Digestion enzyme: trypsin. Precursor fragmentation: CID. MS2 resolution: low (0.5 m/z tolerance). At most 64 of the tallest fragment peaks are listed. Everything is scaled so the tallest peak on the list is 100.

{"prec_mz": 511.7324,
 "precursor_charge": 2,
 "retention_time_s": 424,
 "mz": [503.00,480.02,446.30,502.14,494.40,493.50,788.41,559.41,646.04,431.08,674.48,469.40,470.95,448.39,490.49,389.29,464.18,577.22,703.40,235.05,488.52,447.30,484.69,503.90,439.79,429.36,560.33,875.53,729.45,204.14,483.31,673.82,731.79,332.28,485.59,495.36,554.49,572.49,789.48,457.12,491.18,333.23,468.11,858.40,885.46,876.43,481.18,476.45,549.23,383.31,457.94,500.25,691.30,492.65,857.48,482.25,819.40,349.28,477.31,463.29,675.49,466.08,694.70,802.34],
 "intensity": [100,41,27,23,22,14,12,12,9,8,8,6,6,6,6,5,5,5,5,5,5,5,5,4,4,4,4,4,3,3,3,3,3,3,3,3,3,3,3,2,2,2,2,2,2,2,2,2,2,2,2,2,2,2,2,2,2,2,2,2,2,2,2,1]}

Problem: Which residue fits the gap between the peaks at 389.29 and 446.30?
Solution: Here the gap is 57.01, a match for glycine (G) with its residue mass of 57.02.

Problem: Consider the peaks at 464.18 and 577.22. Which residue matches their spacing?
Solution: The difference is 113.04, which corresponds to leucine or isoleucine (L/I), residue mass 113.08.

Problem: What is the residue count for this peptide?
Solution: Length: 11 residues.

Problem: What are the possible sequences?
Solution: M[Oxidation]SNDLGGGAGK
Match confidence: 99%

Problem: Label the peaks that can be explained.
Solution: 204.14: y2, 332.28: y4, 389.29: y5, 446.30: y6, 559.41: y7, 674.48: y8, 788.41: y9, 875.53: y10, 235.05: b2, 464.18: b4, 577.22: b5, 691.30: b7, 819.40: b9, 876.43: b10, 503.00: precursor-H2O++, 675.49: y8 M+1, 789.48: y9 M+1

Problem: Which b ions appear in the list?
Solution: b2, b4, b5, b7, b9 and b10.

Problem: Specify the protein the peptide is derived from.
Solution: ATP synthase F1 subunit epsilon (A0A8W8NQN2), residues 23 to 33; the same sequence is also encoded elsewhere (other genes: 2).